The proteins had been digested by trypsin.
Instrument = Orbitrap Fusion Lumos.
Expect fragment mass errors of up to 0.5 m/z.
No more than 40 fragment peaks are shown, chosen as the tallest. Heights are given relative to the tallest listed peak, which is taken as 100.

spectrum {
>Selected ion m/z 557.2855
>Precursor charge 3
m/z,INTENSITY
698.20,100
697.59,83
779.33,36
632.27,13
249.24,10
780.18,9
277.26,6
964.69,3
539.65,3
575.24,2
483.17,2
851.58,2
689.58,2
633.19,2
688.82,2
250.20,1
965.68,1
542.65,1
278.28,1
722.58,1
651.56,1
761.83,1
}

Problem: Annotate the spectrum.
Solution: 697.59 y12(2+), 779.33 y13(2+), 632.27 y11(2+), 249.24 a2, 964.69 y8, 539.65 y9(2+), 575.24 y10(2+), 483.17 y8(2+), 851.58 y7, 965.68 y8+i, 722.58 y6

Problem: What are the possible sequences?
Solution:
1. LYMNAILEAYHGFK | confident, 99%

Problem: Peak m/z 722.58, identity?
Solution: m/z 722.58 is labelled y6, which refers to the last 6 residues (AYHGFK), charge 1+.

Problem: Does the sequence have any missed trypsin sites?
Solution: None were missed.

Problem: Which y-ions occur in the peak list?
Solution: y6, y7, y8, y9, y10, y11, y12 and y13.

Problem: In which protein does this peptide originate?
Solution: Caffeic acid O-methyltransferase (COMT1-2, D8QX33), residues 176 to 189 (shared; other genes: 1).